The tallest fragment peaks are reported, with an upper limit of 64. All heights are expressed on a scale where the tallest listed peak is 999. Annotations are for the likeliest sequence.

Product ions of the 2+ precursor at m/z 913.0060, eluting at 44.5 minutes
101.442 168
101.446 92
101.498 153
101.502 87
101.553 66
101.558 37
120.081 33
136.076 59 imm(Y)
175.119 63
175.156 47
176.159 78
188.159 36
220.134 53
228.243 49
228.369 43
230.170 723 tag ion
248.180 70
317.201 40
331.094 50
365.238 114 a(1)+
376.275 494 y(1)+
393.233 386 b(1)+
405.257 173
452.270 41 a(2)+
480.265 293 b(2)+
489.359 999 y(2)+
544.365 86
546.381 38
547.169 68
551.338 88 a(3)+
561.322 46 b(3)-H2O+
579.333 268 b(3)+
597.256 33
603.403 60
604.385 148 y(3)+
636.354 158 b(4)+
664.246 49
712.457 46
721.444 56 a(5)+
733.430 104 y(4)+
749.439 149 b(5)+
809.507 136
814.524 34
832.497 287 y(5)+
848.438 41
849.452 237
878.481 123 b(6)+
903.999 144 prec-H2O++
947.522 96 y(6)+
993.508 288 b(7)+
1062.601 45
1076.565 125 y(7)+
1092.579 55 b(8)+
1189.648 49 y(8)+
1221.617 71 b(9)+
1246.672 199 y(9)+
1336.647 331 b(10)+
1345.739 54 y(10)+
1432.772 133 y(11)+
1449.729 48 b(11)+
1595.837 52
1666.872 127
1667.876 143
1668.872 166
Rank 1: [+229.1629]-YSVGIEDVEDLK[+229.1629]
Confidence in the match: 99%
Formula: C76[13C]8H135N15[15N]2O27
Calculated mass: 1823.9922 Da
Cleavages seen: 11 of 11
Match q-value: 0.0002
Observed mass: 1823.997 Da
Order taken from the database: none

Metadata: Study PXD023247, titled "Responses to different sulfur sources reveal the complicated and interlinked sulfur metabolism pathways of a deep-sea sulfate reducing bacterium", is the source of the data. The sample analysed here came from Oceanidesulfovibrio marinus. Experimental condition: run type: fraction series; strain: CS1; material: cells. Peptides were generated by digestion with trypsin. Spectra were acquired by HCD fragmentation; the instrument was Q Exactive Plus.